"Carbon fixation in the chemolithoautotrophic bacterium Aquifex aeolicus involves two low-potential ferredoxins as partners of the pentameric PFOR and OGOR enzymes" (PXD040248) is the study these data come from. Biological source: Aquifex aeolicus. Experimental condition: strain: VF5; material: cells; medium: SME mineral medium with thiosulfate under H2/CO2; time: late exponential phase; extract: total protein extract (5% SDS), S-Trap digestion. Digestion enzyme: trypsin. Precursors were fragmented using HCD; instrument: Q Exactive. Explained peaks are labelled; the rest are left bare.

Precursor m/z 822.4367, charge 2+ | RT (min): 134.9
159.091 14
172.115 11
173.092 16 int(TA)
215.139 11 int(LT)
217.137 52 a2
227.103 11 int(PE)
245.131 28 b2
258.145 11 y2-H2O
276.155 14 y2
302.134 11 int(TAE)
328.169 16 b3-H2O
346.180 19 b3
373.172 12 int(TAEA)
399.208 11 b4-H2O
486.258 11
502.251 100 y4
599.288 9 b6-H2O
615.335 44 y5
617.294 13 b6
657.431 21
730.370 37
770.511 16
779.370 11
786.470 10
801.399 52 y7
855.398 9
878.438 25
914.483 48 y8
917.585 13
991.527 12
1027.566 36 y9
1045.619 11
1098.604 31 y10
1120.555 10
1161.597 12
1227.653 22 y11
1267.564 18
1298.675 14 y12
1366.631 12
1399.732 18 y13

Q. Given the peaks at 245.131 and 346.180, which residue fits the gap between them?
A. Gap: 101.049 | Match: threonine (T) | Residue mass: 101.048

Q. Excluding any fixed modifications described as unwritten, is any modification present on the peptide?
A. No modifications to list.

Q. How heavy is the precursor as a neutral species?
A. The value is 1642.859 Da, the product of (m/z − 1.00728) and 2.

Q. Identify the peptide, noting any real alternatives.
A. MLTAEALIADLPEEK
Assignment confidence: 90%

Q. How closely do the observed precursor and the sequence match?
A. The computed m/z is 822.4317; the error is therefore +6.1 ppm.

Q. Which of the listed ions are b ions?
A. b2, b3 and b6.

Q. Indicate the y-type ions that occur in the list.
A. y2, y4, y5, y7, y8, y9, y10, y11, y12 and y13.